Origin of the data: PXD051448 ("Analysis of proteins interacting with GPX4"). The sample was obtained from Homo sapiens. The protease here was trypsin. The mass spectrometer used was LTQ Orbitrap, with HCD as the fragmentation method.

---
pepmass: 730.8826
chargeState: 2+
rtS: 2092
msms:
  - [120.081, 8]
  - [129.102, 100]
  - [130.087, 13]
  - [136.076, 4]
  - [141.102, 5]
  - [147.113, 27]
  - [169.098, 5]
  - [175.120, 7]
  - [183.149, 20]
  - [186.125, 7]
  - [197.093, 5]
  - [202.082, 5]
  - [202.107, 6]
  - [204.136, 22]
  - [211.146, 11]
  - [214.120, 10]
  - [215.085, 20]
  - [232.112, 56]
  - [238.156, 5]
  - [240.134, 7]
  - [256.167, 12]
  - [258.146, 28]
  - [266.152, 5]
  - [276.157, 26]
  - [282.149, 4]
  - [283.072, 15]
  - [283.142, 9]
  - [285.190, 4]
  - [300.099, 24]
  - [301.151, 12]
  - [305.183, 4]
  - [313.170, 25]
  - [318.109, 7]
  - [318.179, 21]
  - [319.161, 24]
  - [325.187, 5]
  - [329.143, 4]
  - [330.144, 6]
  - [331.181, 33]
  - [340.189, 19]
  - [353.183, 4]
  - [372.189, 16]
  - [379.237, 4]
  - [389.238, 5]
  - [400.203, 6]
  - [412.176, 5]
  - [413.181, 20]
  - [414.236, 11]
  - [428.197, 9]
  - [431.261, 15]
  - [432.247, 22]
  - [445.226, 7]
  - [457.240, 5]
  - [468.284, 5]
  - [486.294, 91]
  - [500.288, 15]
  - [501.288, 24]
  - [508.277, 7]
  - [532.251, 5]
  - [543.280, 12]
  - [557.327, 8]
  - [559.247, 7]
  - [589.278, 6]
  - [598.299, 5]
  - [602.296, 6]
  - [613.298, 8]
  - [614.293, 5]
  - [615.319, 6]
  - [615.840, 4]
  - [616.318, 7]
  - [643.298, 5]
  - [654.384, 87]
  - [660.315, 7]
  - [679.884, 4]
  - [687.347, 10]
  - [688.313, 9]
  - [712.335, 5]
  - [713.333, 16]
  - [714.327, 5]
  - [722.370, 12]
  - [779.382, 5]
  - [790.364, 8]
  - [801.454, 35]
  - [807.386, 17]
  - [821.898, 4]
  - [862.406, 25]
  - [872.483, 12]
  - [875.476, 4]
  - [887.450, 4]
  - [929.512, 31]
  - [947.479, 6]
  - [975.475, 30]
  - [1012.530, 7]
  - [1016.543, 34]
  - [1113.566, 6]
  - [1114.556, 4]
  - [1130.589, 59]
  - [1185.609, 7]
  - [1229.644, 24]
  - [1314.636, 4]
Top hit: CKVNSGAFPAPIEK, 99%
Elemental formula: C65H105N17O19S | Explained intensity: 67% | Cleavages seen: 12 of 13 | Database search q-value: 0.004
Peaks accounted for: 129.102 = y1-H2O, 486.294 = y4, 654.384 = y6, 1130.589 = y11, 232.112 = b2, 801.454 = y7, 1016.543 = y10, 331.181 = b3, 929.512 = y9, 975.475 = b10, 258.146 = y2-H2O, 147.113 = y1, 276.157 = y2, 313.170 = b3-H2O, 1229.644 = y12, 183.149 = internal-PI-CO, 215.085 = b2-NH3, 340.189 = internal-PIE, 807.386 = b8, 130.087 = y1-NH3, 301.151 = internal-VNS, 872.483 = y8, 722.370 = prec-NH3^2+, 211.146 = internal-PI, 214.120 = internal-VN, 283.142 = internal-VNS-H2O, 428.197 = b4-NH3, 120.081 = immonium F, 790.364 = b8-NH3, 557.327 = y5, 508.277 = internal-PAPIE, 660.315 = b7, 1185.609 = b12, 445.226 = b4, 186.125 = internal-VN-CO, 1113.566 = y11-NH3, 330.144 = internal-NSGA, 947.479 = a10, 589.278 = b6, 169.098 = internal-PA, 389.238 = y3, 202.082 = internal-NS, 141.102 = internal-PA-CO, 532.251 = b5, 266.152 = internal-PAP, 468.284 = y4-H2O, 379.237 = internal-PAPI